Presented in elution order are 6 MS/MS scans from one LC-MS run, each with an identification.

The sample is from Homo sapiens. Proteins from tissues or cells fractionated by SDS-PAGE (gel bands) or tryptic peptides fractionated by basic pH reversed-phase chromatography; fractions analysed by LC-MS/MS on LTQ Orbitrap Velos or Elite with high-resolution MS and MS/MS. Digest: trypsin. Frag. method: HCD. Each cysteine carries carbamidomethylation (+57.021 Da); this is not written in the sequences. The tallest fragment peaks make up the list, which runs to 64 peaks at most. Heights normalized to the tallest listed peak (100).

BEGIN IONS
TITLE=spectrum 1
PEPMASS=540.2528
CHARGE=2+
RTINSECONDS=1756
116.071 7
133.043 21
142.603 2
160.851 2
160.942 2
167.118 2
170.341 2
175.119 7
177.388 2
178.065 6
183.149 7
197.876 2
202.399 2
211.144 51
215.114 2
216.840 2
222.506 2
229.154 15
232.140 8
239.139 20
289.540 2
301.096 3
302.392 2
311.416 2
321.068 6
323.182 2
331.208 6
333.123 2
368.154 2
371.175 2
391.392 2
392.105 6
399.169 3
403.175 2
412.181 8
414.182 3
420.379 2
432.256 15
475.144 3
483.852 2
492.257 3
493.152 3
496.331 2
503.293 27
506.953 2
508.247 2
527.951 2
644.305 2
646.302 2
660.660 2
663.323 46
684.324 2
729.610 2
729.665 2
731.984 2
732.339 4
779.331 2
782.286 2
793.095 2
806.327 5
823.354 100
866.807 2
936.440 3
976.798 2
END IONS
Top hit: [Acetyl]-TLCCATVGR [99%]
Peak labels:
823.354 y7
663.323 y6
503.293 y5
133.043 imm. C(cam)
239.139 b2-H2O
432.256 y4
229.154 a2
232.140 y2
412.181 y7^2+
116.071 a1
175.119 y1
331.208 y3
392.105 internal CCA
321.068 internal CC
806.327 y7-NH3
399.169 b3-H2O
936.440 y8
493.152 internal CCAT
646.302 y6-NH3
215.114 y2-NH3
403.175 y7-H2O^2+
333.123 internal CAT

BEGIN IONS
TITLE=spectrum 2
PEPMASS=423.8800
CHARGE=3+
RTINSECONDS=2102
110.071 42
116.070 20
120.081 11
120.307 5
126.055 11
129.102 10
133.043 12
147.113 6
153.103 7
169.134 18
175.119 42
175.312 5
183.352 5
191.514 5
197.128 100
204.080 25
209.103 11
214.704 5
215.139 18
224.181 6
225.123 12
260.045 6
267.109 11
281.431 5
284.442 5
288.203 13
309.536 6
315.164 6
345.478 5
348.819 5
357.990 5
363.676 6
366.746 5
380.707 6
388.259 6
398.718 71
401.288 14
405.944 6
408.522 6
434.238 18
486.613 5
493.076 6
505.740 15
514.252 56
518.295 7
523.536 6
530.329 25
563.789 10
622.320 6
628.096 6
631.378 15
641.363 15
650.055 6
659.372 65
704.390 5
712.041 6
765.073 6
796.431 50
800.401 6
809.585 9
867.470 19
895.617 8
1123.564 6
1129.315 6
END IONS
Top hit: [Acetyl]-TVCAHEELLR [99%]
Peak labels:
398.718 y6^2+
659.372 y5
514.252 y8^2+
796.431 y6
110.071 imm. H
175.119 y1
530.329 y4
116.070 a1
867.470 y7
434.238 y7^2+
215.139 a2
505.740 y8-NH3^2+
641.363 y5-H2O
401.288 y3
288.203 y2
133.043 imm. C(cam)
225.123 b2-H2O
209.103 internal AH
267.109 internal HE
563.789 y9^2+

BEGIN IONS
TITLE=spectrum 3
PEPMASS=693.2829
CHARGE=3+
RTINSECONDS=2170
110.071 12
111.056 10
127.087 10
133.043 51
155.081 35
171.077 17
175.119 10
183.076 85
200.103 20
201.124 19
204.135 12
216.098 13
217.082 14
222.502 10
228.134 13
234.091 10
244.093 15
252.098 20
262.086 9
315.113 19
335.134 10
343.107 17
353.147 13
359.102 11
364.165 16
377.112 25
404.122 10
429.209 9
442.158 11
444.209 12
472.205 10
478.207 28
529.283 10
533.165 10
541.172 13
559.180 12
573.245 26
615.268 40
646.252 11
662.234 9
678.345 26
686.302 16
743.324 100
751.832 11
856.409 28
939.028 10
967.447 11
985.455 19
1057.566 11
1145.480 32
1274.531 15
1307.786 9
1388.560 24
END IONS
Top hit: [Acetyl]-TGCTDINECEIGAHNCGK [99%]
Peak labels:
743.324 y7
183.076 b2-H2O
133.043 imm. C(cam)
615.268 y5
1145.480 y10
478.207 y4
856.409 y8
573.245 y10^2+
377.112 internal CTD
1388.560 y12
985.455 y9
343.107 b3-H2O
686.302 y6
364.165 y3
1274.531 y11
244.093 internal NE
217.082 internal TD
216.098 internal NE-CO
228.134 internal IN
110.071 imm. H
444.209 internal TDIN
559.180 b5-H2O
204.135 y2
967.447 y9-H2O
359.102 internal CTD-H2O
472.205 internal DINE
404.122 internal NEC
234.091 internal CT-CO
533.165 internal NECE
262.086 internal CT

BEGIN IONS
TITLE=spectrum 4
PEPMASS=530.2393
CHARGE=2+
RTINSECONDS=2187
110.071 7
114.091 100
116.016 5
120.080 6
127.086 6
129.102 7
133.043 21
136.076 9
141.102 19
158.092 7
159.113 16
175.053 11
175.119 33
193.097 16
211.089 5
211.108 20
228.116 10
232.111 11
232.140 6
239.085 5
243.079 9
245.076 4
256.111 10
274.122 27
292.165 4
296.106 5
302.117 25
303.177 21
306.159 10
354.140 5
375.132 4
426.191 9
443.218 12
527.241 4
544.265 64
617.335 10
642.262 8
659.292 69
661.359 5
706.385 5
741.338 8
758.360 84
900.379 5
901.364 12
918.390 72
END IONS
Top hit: [Acetyl]-VCVDTHMR [99%]
Peak labels:
114.091 a1
758.360 y6
918.390 y7
659.292 y5
544.265 y4
175.119 y1
274.122 a2
302.117 b2
133.043 imm. C(cam)
443.218 y3
901.364 y7-NH3
306.159 y2
426.191 y3-NH3
642.262 y5-NH3
741.338 y6-NH3
110.071 imm. H
158.092 y1-NH3
900.379 y7-H2O
354.140 internal DTH
527.241 y4-NH3
375.132 internal CVD

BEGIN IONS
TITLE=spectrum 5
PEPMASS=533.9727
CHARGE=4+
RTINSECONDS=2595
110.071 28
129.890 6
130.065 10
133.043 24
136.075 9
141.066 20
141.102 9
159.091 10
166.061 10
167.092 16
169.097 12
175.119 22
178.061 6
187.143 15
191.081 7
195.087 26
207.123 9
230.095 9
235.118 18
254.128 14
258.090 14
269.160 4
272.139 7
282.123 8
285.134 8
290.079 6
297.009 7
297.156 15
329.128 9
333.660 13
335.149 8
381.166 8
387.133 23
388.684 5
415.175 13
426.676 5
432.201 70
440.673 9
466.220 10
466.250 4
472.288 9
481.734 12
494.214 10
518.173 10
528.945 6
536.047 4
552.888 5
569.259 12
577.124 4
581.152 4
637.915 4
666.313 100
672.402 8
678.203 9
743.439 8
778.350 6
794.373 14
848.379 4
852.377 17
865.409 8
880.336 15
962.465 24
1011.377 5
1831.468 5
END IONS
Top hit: [Acetyl]-AWGHPCEMCPAQPHPCR [99%]
Peak labels:
666.313 y5
432.201 y3
110.071 imm. H
195.087 internal GH
133.043 imm. C(cam)
962.465 y8
387.133 internal PCE
175.119 y1
235.118 internal HP
167.092 internal GH-CO
297.156 internal PAQ
880.336 b7
794.373 y6
258.090 internal PC
333.660 y5^2+
415.175 y3-NH3
569.259 y4
169.097 internal PA
481.734 y8^2+
494.214 b4
518.173 internal PCEM
159.091 imm. W
466.220 a4
440.673 b7^2+
141.102 internal PA-CO
207.123 internal HP-CO
230.095 internal PC-CO
329.128 internal CPA
678.203 internal PCEMC
282.123 b2-H2O
381.166 internal WGH
335.149 y2
285.134 y4^2+
865.409 y7
272.139 a2
290.079 internal CE
1011.377 b8
581.152 internal CEMC
848.379 y7-NH3

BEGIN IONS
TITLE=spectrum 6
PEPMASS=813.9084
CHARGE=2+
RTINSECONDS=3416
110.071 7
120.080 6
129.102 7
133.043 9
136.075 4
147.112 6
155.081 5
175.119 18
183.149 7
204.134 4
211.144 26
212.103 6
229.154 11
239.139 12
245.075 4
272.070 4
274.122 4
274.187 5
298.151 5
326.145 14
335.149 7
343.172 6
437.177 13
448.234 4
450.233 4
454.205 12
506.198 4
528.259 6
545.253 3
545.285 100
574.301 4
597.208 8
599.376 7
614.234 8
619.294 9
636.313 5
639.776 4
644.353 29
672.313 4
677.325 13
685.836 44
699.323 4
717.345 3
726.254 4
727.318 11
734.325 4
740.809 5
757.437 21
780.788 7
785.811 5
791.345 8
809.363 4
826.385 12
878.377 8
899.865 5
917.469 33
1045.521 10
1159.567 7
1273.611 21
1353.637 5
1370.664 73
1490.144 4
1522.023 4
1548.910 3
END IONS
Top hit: [Acetyl]-TLPGGNQCIVPICR [99%]
Peak labels:
545.285 y4
1370.664 y12
685.836 y12^2+
917.469 y7
644.353 y5
211.144 internal LP
1273.611 y11
757.437 y6
175.119 y1
326.145 internal PGGN
677.325 y12-NH3^2+
454.205 internal PGGNQ
239.139 b2-H2O
229.154 a2
1045.521 y8
133.043 imm. C(cam)
614.234 internal PGGNQC
183.149 internal LP-CO
1159.567 y9
335.149 y2
212.103 internal PGG
528.259 y4-NH3
1353.637 y12-NH3
155.081 internal PG
448.234 y3
274.122 internal CI
450.233 b5-H2O